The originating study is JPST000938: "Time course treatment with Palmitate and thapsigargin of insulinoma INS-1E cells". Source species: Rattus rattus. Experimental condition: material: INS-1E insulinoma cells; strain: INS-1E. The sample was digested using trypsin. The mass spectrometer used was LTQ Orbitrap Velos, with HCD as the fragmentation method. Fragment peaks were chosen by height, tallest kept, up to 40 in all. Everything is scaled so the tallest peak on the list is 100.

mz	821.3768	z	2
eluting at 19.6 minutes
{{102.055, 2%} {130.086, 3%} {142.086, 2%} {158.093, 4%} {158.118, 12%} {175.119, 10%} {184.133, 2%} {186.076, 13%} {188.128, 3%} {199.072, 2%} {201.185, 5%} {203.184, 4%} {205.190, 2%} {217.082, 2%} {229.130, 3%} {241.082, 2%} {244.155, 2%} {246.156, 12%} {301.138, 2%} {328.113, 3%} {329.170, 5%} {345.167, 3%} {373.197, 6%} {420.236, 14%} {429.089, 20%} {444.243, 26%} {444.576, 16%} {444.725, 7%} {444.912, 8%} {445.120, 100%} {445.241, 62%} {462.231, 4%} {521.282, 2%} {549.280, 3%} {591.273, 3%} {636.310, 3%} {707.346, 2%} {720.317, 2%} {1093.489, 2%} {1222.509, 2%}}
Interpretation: [+304.2054]-DESASQEESEAR
Estimated confidence: very high, 99%
Precursor mass error: -2.6 ppm; Share of listed intensity explained: 18%; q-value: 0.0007; Protein match: Vasodilator-stimulated phosphoprotein (Vasp, F7EWC1); Neutral mass: 1640.739 Da; Order not shown by the fragments: S5-Q6, S9-E10
Peak identities: 102.06 [immonium E], 158.09 [y1-NH3], 175.12 [y1], 229.13 [y2-NH3], 246.16 [y2], 420.24 [b1], 462.23 [y4], 521.28 [a2], 549.28 [b2], 591.27 [y5], 636.31 [b3], 707.35 [b4], 720.32 [y6], 1093.49 [y10], 1222.51 [y11]